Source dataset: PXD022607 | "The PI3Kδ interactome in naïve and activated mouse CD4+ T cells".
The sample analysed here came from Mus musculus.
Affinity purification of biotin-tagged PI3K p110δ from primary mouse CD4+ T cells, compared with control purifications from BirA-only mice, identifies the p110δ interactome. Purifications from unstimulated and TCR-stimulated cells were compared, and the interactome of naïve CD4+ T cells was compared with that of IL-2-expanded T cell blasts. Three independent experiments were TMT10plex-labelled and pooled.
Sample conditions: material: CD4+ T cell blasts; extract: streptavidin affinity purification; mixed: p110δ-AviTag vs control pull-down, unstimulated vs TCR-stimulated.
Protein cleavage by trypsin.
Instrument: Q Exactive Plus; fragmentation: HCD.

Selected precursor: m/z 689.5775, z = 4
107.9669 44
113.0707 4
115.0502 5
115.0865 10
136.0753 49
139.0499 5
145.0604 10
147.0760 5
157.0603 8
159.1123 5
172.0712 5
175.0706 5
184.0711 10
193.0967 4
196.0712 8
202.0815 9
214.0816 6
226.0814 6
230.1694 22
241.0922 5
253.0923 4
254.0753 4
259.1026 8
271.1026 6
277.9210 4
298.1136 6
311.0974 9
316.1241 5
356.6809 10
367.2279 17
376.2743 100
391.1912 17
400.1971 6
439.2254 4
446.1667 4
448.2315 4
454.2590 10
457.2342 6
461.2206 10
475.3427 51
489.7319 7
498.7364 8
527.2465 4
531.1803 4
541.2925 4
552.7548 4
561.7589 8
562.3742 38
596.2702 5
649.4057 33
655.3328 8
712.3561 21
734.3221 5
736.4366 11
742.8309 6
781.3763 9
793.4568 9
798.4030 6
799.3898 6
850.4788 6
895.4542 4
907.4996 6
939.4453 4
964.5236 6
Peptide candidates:
- [+229.1629]-GGSGFSAGSSQGGM[+15.9949]SFGSGGGSGSSVK[+229.1629] (prob. 0.90)
Modified residues: a TMT 6/10/11-plex tag on the N-terminus, oxidation on M14 and a TMT 6/10/11-plex tag on K27; Elemental formula: C107[13C]8H181N31[15N]2O43S; Mass error: -4.1 ppm; Intensity explained: 42%; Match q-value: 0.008; From protein: Keratin, type II cytoskeletal 5 (Krt5, Q922U2); Specificity: one end was not made by the enzyme; Order taken from the database: G1-S18, S22-G23
Fragment matches: y1+ at 376.2743 | y2+ at 475.3427 | y3+ at 562.3742 | y4+ at 649.4057 | intact tag at 230.1694 | int(GSG-H2O) at 184.0711 | y8++ at 454.2590 | int(GSG) at 202.0815 | y6+ at 793.4568 | int(GSGG) at 259.1026 | y7+ at 850.4788 | y9+ at 964.5236 | y8+ at 907.4996 | int(GGG) at 172.0712